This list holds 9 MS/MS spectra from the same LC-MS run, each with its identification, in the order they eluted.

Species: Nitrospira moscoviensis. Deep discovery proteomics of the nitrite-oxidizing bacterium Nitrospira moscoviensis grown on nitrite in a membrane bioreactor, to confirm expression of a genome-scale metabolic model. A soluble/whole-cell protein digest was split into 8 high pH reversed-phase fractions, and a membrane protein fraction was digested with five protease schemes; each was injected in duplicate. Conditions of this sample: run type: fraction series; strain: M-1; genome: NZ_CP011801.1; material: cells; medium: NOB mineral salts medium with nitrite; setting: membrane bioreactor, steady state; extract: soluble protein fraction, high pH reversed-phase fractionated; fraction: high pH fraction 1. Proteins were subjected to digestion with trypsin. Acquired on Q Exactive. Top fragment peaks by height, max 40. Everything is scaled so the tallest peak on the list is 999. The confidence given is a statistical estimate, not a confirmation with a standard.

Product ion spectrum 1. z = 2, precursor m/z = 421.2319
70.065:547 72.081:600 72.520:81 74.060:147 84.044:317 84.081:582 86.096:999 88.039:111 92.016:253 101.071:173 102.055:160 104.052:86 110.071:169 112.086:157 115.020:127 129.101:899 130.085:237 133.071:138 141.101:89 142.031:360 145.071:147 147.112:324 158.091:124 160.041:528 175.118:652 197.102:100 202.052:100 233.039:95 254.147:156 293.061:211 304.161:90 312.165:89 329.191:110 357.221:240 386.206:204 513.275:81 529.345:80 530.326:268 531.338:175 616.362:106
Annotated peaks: 70.065 = imm(P) | 72.081 = imm(V) | 84.044 = imm(E-H2O) | 102.055 = imm(E) | 112.086 = imm(R-NH3) | 158.091 = y1-NH3 | 175.118 = y1 | 197.102 = b2-NH3 | 312.165 = y3-NH3 | 329.191 = y3 | 513.275 = b5
Rank 1: GREAVPGR, probability 0.90
Precursor error: -8.7 ppm; Intensity explained: 29%

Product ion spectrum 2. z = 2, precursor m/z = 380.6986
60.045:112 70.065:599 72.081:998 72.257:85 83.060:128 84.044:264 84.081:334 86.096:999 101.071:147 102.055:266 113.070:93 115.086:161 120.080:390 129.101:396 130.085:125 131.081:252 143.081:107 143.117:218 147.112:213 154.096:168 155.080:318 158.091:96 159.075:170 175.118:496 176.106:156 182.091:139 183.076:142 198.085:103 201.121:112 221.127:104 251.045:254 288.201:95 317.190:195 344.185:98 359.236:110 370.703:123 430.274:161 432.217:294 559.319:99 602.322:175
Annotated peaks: 60.045 = imm(S) | 86.096 = imm(L/I) | 131.081 = a2 | 158.091 = y1-NH3 | 159.075 = b2 | 175.118 = y1 | 198.085 = b3-H2O | 317.190 = y3 | 432.217 = y4 | 602.322 = y6
Rank 1: ASGIDAAR, probability 0.98
Precursor error: -6.4 ppm; Intensity explained: 30%

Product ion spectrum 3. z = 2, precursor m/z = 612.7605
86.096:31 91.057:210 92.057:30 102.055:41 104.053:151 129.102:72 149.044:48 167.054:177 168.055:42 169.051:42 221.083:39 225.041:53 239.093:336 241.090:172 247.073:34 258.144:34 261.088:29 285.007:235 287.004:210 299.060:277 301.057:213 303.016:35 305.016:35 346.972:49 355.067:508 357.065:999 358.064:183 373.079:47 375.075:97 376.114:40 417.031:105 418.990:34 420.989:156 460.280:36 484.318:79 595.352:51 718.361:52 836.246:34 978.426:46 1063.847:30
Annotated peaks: 102.055 = imm(E) | 104.053 = imm(M) | 129.102 = y1-H2O | 247.073 = b2 | 258.144 = y2-NH3 | 376.114 = b3 | 460.280 = y4 | 718.361 = y6
Rank 1: MDEMEEGKQK, probability 0.90
Precursor error: -8.0 ppm; Intensity explained: 9%

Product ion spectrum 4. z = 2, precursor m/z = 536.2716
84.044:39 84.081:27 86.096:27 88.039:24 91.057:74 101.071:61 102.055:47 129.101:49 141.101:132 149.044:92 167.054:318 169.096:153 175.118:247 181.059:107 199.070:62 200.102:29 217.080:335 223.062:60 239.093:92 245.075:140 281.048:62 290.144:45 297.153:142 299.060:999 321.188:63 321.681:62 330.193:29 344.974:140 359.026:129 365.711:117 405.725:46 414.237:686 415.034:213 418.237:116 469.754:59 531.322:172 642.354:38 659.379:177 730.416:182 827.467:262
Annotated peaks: 84.044 = imm(E-H2O) | 84.081 = imm(K-NH3) | 86.096 = imm(L/I) | 88.039 = a1 | 101.071 = imm(Q) | 102.055 = imm(E) | 141.101 = PA-CO internal | 169.096 = PA internal | 175.118 = y1 | 200.102 = AQ internal | 217.080 = a2 | 245.075 = b2 | 290.144 = y2 | 297.153 = PAQ internal | 321.188 = y5-H2O++ | 321.681 = y5-NH3++ | 330.193 = y5++ | 365.711 = y6++ | 405.725 = y7-NH3++ | 414.237 = y7++ | 418.237 = y3 | 469.754 = y8-H2O++ | 531.322 = y4 | 642.354 = y5-NH3 | 659.379 = y5 | 730.416 = y6 | 827.467 = y7
Rank 1: DEPAQIKDR, probability 0.99
Precursor error: -6.5 ppm; Intensity explained: 59%

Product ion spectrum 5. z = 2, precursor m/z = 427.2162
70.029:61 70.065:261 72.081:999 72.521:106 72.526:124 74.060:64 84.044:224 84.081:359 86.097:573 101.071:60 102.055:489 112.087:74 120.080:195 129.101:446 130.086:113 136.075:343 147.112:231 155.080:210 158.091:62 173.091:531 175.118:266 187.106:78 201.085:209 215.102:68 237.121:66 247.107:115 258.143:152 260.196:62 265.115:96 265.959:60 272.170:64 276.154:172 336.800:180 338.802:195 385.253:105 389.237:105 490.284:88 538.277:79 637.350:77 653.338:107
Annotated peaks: 74.060 = imm(T) | 84.044 = imm(E-H2O) | 84.081 = imm(K-NH3) | 86.097 = imm(L/I) | 102.055 = imm(E) | 129.101 = y1-H2O | 130.086 = y1-NH3 | 136.075 = imm(Y) | 147.112 = y1 | 173.091 = a2 | 201.085 = b2 | 258.143 = y2-H2O | 276.154 = y2 | 389.237 = y3 | 490.284 = y4
Rank 1: AEYTIEK, probability 0.99
Precursor error: -5.9 ppm; Intensity explained: 52%

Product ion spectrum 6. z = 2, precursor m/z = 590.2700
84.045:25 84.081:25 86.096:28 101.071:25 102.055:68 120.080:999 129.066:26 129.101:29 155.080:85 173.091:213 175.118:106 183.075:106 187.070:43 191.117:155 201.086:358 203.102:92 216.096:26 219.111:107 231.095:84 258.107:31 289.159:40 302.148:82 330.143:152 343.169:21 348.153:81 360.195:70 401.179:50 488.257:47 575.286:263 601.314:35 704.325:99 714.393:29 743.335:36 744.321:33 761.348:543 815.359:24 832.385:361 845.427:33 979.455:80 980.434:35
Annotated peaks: 84.045 = imm(E-H2O) | 101.071 = imm(Q) | 102.055 = a1 | 120.080 = imm(F) | 129.066 = AG internal | 173.091 = a2 | 175.118 = y1 | 183.075 = b2-H2O | 187.070 = GE internal | 191.117 = AF-CO internal | 201.086 = b2 | 216.096 = SQ internal | 219.111 = AF internal | 258.107 = AGE internal | 289.159 = y2 | 330.143 = b3-H2O | 343.169 = y3-NH3 | 348.153 = b3 | 360.195 = y3 | 401.179 = b4-H2O | 488.257 = y4 | 575.286 = y5 | 704.325 = y6 | 743.335 = y7-H2O | 744.321 = y7-NH3 | 761.348 = y7 | 815.359 = y8-NH3 | 832.385 = y8 | 979.455 = y9
Rank 1: EAFAGESQANR, probability 0.99
Precursor error: -5.2 ppm; Intensity explained: 88%

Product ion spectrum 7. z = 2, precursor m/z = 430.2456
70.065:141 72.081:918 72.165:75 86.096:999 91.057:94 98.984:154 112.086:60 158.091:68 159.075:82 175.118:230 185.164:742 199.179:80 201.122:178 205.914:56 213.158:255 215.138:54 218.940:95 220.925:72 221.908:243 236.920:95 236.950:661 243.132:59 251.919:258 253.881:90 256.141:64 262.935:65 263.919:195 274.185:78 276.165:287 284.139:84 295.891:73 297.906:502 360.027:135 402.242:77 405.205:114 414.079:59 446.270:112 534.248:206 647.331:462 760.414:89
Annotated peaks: 72.081 = imm(V) | 86.096 = imm(L/I) | 112.086 = imm(R-NH3) | 158.091 = y1-NH3 | 175.118 = y1 | 185.164 = a2 | 213.158 = b2 | 215.138 = LE-CO internal | 243.132 = LE internal | 276.165 = y2 | 405.205 = y3 | 534.248 = y4 | 647.331 = y5 | 760.414 = y6
Rank 1: VLLEETR, probability 0.99
Precursor error: -5.2 ppm; Intensity explained: 54%

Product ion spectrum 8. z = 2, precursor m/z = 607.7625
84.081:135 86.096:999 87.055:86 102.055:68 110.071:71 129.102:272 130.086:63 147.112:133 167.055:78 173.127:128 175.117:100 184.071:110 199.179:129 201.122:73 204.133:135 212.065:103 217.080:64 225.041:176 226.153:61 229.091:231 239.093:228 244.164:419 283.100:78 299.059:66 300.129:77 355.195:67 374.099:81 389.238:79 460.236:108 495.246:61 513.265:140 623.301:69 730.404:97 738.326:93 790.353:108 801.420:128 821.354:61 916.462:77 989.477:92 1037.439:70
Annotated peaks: 84.081 = imm(K-NH3) | 86.096 = imm(L/I) | 102.055 = imm(E) | 129.102 = y1-H2O | 130.086 = y1-NH3 | 147.112 = y1 | 173.127 = a2 | 201.122 = b2 | 226.153 = y2-H2O | 244.164 = y2 | 355.195 = y3-H2O | 460.236 = y4 | 623.301 = y5 | 738.326 = y6 | 1037.439 = y9-CH4SO
Rank 1: ISEM(+15.99)DYSEPK, probability 0.99
Precursor error: -5.6 ppm; Intensity explained: 51%

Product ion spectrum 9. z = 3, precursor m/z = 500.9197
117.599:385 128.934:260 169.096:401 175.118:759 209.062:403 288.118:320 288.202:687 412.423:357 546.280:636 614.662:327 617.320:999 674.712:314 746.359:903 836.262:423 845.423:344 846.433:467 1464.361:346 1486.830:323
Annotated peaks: 169.096 = PA internal | 175.118 = y1 | 288.118 = b3 | 288.202 = y2 | 546.280 = y4 | 617.320 = y5 | 746.359 = y6 | 845.423 = y7
Rank 1: ATDLSPAVEAEEIR, probability 0.99
Precursor error: -6.3 ppm; Intensity explained: 58%